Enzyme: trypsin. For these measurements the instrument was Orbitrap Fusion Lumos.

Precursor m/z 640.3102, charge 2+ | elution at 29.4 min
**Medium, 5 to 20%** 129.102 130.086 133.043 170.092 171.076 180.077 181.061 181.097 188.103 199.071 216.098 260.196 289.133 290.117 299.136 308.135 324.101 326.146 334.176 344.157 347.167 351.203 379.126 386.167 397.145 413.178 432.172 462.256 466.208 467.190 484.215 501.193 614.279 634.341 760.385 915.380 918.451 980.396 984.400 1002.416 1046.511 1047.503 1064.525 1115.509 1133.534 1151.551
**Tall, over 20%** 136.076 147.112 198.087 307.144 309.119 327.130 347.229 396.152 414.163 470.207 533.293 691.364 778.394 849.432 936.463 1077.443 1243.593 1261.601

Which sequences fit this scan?
QSQSASGTADSLK - 0.99

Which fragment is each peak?
147.112 is y1+, 260.196 is y2+, 347.229 is y3+, 462.256 is y4+, 533.293 is y5+, 634.341 is y6+, 691.364 is y7+, 778.394 is y8+, 849.432 is y9+, 936.463 is y10+, 1064.525 is y11+, 1151.551 is y12+, 216.098 is b2+, 344.157 is b3+, 129.102 is y1-H2O+, 130.086 is y1-NH3+, 760.385 is y8-H2O+, 918.451 is y10-H2O+, 1046.511 is y11-H2O+, 1047.503 is y11-NH3+, 1133.534 is y12-H2O+, 198.087 is b2-H2O+, 199.071 is b2-NH3+, 326.146 is b3-H2O+, 327.130 is b3-NH3+, 413.178 is b4-H2O+, 414.163 is b4-NH3+, 484.215 is b5-H2O+, 915.380 is b10-H2O+, 1002.416 is b11-H2O+, 188.103 is a2+

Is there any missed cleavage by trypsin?
Count: 0.

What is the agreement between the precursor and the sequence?
+0.5 ppm, based on a calculated m/z of 640.3099.

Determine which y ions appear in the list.
y1, y2, y3, y4, y5, y6, y7, y8, y9, y10, y11 and y12.